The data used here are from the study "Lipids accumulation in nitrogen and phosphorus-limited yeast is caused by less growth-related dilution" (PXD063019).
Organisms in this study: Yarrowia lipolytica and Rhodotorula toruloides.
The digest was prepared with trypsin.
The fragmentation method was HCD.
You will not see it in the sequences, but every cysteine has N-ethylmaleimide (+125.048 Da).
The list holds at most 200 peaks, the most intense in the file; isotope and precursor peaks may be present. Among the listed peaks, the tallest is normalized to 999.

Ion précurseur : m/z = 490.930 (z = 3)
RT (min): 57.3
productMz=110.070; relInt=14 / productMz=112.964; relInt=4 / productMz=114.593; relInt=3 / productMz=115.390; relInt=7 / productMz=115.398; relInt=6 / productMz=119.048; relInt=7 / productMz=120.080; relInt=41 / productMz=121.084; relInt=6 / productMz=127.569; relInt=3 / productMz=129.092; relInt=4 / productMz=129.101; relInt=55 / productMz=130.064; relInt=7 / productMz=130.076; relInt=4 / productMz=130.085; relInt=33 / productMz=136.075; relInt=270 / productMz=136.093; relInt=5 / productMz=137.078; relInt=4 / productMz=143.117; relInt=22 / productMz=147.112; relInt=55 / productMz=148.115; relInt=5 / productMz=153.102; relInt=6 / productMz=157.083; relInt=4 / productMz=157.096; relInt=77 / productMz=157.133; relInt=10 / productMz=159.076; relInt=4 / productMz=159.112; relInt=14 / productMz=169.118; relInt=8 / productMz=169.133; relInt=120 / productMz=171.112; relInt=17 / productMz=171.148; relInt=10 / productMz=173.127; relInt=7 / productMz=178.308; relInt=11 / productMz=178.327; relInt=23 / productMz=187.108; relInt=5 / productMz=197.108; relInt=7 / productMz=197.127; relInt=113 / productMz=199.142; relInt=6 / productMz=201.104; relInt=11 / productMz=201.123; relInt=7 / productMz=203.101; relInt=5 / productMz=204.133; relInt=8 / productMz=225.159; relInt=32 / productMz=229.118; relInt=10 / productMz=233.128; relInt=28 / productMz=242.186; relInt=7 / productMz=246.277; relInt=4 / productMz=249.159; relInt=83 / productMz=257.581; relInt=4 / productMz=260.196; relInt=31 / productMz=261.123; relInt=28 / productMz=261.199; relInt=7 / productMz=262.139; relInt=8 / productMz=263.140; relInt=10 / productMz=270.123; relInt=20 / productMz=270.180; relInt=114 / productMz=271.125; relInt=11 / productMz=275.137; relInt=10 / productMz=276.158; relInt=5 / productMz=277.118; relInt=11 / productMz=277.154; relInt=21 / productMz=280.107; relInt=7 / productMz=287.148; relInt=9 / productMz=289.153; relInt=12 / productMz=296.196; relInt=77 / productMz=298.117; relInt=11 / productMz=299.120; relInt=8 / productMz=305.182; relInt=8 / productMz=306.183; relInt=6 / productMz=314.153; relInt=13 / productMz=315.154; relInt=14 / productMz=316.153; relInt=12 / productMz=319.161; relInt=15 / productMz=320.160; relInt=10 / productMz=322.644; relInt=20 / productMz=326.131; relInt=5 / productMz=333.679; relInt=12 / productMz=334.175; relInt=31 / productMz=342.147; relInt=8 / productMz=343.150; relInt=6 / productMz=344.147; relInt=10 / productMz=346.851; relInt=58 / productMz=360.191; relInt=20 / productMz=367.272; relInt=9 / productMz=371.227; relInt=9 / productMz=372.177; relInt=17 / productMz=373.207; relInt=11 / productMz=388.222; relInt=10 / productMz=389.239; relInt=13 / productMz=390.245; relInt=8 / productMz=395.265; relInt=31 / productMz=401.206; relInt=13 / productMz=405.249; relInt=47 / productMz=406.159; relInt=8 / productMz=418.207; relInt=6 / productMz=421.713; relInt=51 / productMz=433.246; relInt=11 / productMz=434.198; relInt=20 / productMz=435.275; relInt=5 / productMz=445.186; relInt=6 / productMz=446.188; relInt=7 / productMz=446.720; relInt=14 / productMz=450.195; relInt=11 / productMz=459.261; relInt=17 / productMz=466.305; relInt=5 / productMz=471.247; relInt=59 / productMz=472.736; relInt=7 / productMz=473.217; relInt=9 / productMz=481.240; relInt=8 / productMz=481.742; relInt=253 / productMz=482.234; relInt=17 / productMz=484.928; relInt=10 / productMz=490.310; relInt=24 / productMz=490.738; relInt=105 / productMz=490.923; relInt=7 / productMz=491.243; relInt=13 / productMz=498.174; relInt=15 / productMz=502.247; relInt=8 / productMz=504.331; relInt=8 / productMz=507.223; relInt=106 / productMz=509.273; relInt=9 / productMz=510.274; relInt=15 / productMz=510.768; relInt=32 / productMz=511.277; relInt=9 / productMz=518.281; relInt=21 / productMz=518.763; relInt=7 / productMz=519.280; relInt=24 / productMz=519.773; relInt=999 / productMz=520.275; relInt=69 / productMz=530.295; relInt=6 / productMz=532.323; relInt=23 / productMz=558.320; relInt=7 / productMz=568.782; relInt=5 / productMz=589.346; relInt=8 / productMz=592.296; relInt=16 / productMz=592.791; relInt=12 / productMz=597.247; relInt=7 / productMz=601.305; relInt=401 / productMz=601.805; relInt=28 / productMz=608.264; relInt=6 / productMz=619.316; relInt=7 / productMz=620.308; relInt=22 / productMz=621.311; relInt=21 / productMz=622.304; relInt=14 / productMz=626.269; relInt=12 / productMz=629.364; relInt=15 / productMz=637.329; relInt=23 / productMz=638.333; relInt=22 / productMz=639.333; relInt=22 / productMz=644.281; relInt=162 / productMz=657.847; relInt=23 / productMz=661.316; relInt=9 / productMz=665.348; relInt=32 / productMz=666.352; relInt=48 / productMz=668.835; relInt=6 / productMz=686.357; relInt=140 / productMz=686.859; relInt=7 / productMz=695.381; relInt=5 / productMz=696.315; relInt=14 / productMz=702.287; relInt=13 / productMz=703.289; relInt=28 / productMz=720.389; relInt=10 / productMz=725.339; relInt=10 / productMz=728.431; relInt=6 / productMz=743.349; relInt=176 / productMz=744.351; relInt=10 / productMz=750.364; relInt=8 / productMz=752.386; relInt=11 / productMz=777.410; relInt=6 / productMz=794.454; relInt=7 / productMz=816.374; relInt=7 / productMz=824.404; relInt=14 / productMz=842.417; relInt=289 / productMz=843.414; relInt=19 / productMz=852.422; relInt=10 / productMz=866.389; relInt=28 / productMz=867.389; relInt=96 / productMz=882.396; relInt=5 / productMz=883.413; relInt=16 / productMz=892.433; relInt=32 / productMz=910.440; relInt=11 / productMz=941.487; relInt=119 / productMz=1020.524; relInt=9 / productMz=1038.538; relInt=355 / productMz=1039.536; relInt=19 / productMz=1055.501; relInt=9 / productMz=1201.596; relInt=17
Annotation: 147.11 [y(1)]; 262.14 [y(2)]; 319.16 [y(3)]; 507.22 [y(5)]; 644.28 [y(6)]; 322.64 [y(6)^2+]; 743.35 [y(7)]; 372.18 [y(7)^2+]; 842.42 [y(8)]; 421.71 [y(8)^2+]; 941.49 [y(9)]; 471.25 [y(9)^2+]; 1038.54 [y(10)]; 519.77 [y(10)^2+]; 1201.60 [y(11)]; 601.31 [y(11)^2+]; 401.21 [y(11)^3+]; 657.85 [y(12)^2+]; 686.36 [y(13)^2+]; 157.10 [b(2)]; 270.18 [b(3)]; 433.25 [b(4)]; 530.30 [b(5)]; 629.36 [b(6)]; 728.43 [b(7)]; 130.09 [y(1)-17]; 626.27 [y(6)-18]; 725.34 [y(7)-18]; 824.40 [y(8)-18]; 1020.52 [y(10)-18]; 510.77 [y(10)-18^2+]; 592.30 [y(11)-18^2+]; 129.10 [a(2)]; 242.19 [a(3)]; 405.25 [a(4)]; 484.93 [precursor-18^3+]; 143.12 [internal GL-28]; 169.13 [internal PV-28]; 171.11 [internal GL]; 171.15 [internal VV-28]; 197.13 [internal PV]; 199.14 [internal VV]; 233.13 [internal YP-28]; 249.16 [internal LY-28]; 261.12 [internal YP]; 277.15 [internal LY]; 296.20 [internal PVV]; 334.18 [internal GLY]; 360.19 [internal YPV]; 395.27 [internal PVVV]; 459.26 [internal YPVV]; 532.32 [internal PVVVH]; 589.35 [internal PVVVHG]; 110.07 [imm H]; 136.08 [imm Y]; 137.08 [imm Y isotope]; 148.12 [y(1) isotope]; 520.28 [y(10)^2+ isotope]; 601.81 [y(11)^2+ isotope]; 686.86 [y(13)^2+ isotope]; 744.35 [y(7) isotope]; 843.41 [y(8) isotope]; 1039.54 [y(10) isotope]
What it could be:
#1 VGLYPVVVHGMGDK	confident, 99%
Modifications: none; Molecular formula: C67H107N17O18S; Calculated mass: 1469.7701 Da; Share of listed intensity explained: 71%; Bond coverage: 12 of 13; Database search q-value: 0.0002; Order not fixed by the main ion series: G10-M11